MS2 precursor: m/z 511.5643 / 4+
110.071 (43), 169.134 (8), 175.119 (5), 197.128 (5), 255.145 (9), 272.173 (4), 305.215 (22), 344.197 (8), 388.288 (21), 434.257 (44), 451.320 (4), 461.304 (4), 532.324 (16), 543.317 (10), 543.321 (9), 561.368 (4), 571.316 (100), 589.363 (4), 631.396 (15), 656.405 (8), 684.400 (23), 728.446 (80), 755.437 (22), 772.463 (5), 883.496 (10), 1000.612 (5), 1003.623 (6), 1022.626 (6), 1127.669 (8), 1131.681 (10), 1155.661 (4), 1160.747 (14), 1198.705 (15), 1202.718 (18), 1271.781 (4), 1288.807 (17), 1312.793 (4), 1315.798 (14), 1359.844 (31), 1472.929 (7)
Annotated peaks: 175.12 (y1), 272.17 (y2), 532.32 (y4), 631.40 (y5), 728.45 (y6), 1160.75 (y7), 1288.81 (y8), 1359.84 (y9), 1472.93 (y10), 434.26 (b1), 571.32 (b2), 684.40 (b3), 755.44 (b4), 883.50 (b5), 1315.80 (b6), 255.15 (y2-NH3), 1271.78 (y8-NH3), 543.32 (a2), 656.41 (a3), 169.13 (int. PV-CO), 197.13 (int. PV), 344.20 (int. PVF), 561.37 (int. QK[+304.2071]), 110.07 (immonium H), 305.22 (intact tag)
Potential peptides:
#1 [+304.2071]-EHLAQK[+304.2071]PVFLPR [0.99]
PTMs: a TMTpro tag on the N-terminus and a TMTpro tag on K6
Calculated monoisotopic mass: 2042.2286 Da
Precursor error: -0.3 ppm
Intensity explained: 81%
Neutral mass: 2042.228 Da

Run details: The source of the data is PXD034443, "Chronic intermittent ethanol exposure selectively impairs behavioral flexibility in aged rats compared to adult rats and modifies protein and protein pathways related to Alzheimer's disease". Species: Rattus norvegicus. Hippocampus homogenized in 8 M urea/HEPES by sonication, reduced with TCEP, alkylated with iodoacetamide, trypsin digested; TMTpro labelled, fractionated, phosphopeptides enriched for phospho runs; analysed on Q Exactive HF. Sample conditions: material: hippocampus; time: aged (70 weeks old at start); tmt mix: ethanol gavage and water gavage rats; fraction: 14. Digestion protease: trypsin. Spectrometer: Q Exactive HF.